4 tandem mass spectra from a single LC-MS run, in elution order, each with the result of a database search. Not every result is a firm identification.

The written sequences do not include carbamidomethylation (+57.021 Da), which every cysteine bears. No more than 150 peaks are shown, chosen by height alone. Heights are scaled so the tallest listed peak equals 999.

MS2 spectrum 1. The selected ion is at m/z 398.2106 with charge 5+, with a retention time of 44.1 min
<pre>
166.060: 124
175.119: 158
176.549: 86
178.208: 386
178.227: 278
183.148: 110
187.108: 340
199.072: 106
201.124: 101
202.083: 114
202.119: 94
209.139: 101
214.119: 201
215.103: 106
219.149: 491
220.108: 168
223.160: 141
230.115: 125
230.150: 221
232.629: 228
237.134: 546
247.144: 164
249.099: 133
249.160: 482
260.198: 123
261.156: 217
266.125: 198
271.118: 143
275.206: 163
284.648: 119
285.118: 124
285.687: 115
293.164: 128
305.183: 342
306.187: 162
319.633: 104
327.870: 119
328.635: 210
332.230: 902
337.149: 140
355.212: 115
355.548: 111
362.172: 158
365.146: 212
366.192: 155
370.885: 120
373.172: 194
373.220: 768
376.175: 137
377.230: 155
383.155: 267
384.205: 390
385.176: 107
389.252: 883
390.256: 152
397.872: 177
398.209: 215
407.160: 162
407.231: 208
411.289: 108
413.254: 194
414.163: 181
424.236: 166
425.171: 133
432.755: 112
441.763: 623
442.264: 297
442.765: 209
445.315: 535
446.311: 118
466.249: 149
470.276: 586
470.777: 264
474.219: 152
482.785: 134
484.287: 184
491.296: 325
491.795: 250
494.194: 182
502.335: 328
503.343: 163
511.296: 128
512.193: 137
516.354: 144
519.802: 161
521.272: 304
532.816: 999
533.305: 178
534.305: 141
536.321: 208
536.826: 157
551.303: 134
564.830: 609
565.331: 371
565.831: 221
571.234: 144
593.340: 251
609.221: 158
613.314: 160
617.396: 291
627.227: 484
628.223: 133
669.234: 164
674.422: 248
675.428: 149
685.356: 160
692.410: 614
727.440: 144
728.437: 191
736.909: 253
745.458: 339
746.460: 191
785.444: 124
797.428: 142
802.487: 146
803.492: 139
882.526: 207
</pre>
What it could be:
1) NDTKEDVFVHQTAIKK(gg)	0.60
2) NDTKEDVFVHQTAIK(gg)K	0.30
Too few site-determining ions to place the modification firmly.
Peaks accounted for (best match):
- y2+, 389.252
- y7++, 470.276
- y3+, 502.335
- y7++ isotope, 470.777
- y9++, 593.340
- y5+, 674.422
- y1+, 261.156
- parent^5, 398.209
- y3+ isotope, 503.343
- y8++, 519.802
- y2+ isotope, 390.256
- y5+ isotope, 675.428
- y6+, 802.487
- b5-NH3+, 571.234
- y6+ isotope, 803.492
- y8-NH3++, 511.296
- b4++, 230.115
- y6-NH3+, 785.444
- a2+, 202.083

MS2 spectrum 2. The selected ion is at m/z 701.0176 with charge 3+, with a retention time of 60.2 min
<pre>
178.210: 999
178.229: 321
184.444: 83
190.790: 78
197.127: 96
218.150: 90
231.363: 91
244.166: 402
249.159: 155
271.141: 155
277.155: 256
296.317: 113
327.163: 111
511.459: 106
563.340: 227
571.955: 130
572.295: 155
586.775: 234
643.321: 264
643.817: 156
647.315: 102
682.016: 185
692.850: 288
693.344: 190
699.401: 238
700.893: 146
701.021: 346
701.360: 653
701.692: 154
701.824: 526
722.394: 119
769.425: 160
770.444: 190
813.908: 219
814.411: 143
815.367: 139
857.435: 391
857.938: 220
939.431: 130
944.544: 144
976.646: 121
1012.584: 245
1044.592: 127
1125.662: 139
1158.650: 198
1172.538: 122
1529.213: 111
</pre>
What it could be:
1) (pyro)-QLYSK(gg)VINDKHDDVMAK	0.90
Peaks accounted for:
- parent+++ isotope, 701.360
- y14++, 857.435
- parent+++, 701.021
- y12++, 692.850
- y11++, 643.321
- y10++, 586.775
- y14++ isotope, 857.938
- y13++, 813.908
- y14+++ isotope, 572.295
- parent+++ 2nd isotope, 701.692
- y13++ isotope, 814.411
- y7+, 815.367
- y14+++, 571.955
- y10+, 1172.538
- a2+, 197.127
- y2+, 218.150

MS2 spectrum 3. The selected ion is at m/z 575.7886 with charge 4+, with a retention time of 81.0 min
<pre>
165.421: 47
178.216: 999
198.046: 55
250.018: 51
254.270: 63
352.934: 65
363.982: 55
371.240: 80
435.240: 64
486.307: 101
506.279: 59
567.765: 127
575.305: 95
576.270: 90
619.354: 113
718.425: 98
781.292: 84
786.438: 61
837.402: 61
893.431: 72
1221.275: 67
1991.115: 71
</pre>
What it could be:
1) FHM(ox)YEGYPLWK(gg)VTFPVR	0.90
Peaks accounted for:
- y5+, 619.354
- y6+, 718.425
- b6+, 781.292
- y3+, 371.240

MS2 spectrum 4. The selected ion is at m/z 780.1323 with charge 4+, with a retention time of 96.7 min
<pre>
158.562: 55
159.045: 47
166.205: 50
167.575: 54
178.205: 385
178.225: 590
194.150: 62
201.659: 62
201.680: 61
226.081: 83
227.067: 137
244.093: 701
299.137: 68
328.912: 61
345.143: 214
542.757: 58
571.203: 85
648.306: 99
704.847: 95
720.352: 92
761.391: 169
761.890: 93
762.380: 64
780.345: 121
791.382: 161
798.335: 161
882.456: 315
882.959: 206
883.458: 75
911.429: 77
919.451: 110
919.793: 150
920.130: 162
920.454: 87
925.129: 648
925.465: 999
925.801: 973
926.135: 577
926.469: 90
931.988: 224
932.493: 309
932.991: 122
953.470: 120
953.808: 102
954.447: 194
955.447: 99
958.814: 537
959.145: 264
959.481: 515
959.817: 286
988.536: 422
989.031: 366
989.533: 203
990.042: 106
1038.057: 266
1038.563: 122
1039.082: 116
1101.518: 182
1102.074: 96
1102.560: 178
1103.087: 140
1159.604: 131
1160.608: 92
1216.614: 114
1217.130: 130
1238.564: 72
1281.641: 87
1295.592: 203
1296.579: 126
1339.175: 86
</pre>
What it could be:
1) DQTPDENDQVIVK(gg)IIGHFYASQMAQR	0.99
Peaks accounted for:
- y23+++ isotope, 925.465
- y23+++ 2nd isotope, 925.801
- b2+, 244.093
- y23+++, 925.129
- y23+++ 3rd isotope, 926.135
- y24+++, 958.814
- y24+++ 2nd isotope, 959.481
- y16++, 988.536
- y16++ isotope, 989.031
- y14++, 882.456
- y15++ isotope, 932.493
- y24+++ 3rd isotope, 959.817
- y17++, 1038.057
- y24+++ isotope, 959.145
- y15++, 931.988
- b3+, 345.143
- y14++ isotope, 882.959
- y16++ 2nd isotope, 989.533
- y11+, 1295.592
- y8+, 954.447
- y9+, 1101.518
- y13++, 761.391
- y7+, 791.382
- b2-NH3+, 227.067
- y19++, 1159.604
- y15++ 2nd isotope, 932.991
- y17++ isotope, 1038.563
- y20++, 1216.614
- y16++ 3rd isotope, 990.042
- y11++, 648.306
- y8+ isotope, 955.447
- y18++, 1102.074
- y12++, 704.847
- y13++ isotope, 761.890
- y6+, 720.352
- PDEND internal, 571.203
- b2-H2O+, 226.081
- y14++ 2nd isotope, 883.458
- y10+, 1238.564
- y9-NH3++, 542.757

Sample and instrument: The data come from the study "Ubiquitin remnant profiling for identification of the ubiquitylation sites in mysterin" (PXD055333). Organism of origin: Homo sapiens. Sample conditions: strain: HEK293T; material: cells; genotype: mysterin wild type overexpression; extract: K-ε-GG ubiquitin remnant peptide enrichment. Proteins were digested with trypsin. How were the spectra acquired? On Orbitrap Fusion Lumos, using HCD.